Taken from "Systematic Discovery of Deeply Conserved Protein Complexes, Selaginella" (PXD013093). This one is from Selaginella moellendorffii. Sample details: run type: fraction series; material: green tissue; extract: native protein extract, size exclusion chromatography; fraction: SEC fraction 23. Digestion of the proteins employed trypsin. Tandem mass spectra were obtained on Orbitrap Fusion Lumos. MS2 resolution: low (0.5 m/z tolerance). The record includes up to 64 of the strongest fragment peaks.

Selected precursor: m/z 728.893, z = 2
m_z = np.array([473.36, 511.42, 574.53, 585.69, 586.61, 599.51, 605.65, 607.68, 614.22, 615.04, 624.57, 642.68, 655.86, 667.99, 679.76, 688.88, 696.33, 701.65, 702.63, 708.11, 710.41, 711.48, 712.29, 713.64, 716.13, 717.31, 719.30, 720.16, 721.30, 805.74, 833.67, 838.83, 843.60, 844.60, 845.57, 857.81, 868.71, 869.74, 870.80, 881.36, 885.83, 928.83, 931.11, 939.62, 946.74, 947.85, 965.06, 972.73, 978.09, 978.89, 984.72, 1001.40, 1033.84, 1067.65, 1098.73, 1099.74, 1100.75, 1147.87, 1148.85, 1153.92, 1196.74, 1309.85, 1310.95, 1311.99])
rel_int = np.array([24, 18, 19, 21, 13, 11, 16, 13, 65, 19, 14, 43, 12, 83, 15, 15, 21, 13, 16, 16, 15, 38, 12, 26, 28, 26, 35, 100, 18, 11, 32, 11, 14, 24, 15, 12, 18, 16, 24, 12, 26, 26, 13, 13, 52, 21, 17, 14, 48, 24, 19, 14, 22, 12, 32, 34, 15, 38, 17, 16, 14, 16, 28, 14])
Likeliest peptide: FRDVTTLLSNYK
Confidence in the match: 0.99
Elemental formula: C66H105N17O20
Calculated mass: 1455.7722 Da
Matched intensity: 30%
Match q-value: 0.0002
Measured neutral mass: 1455.771 Da
Residues whose order the peaks leave open: D3-V4, T6-L7
Peak labels:
511.42,y4+
624.57,y5+
702.63,b6-H2O+
720.16,parent-H2O++
833.67,b7+
838.83,y7+
928.83,b8-H2O+
939.62,y8+
946.74,b8+
947.85,b8+ M+1
1033.84,b9+
1147.87,b10+
1148.85,b10+ M+1
1153.92,y10+
1309.85,y11+
1310.95,b11+
1311.99,b11+ M+1